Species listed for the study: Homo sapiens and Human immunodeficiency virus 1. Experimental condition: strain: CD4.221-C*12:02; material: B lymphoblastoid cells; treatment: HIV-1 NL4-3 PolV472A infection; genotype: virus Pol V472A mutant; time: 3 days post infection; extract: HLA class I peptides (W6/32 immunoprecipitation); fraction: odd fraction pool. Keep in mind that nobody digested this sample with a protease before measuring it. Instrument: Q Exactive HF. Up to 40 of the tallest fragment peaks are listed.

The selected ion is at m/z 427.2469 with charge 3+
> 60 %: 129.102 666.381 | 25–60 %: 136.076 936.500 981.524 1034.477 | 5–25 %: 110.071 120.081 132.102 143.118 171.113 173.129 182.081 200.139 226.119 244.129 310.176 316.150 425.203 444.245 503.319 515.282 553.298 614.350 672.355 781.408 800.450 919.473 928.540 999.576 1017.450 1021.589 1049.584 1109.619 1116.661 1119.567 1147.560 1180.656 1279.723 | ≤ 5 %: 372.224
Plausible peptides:
1. VAKSIDLKDKY | 99%
Monoisotopic mass: 1278.7184 Da
Mass error: +0.4 ppm
Share of listed intensity explained: 52%
Protein match: 60 kDa heat shock protein, mitochondrial (HSPD1, P10809)
Residues: 80-90
Organism: Homo sapiens
Residues the ladder does not order: S4-I5
Fragment ions: immonium Y = 136.08; a2 = 143.12; b2 = 171.11; y1 = 182.08; int AK = 200.14; int KD = 244.13; y2 = 310.18; int SID = 316.15; int KDK = 372.22; y3 = 425.20; int KSID = 444.25; y4 = 553.30; b6 = 614.35; y5 = 666.38; y6 = 781.41; y8 = 981.52; y9 = 1109.62; y10 = 1180.66; precursor = 1279.72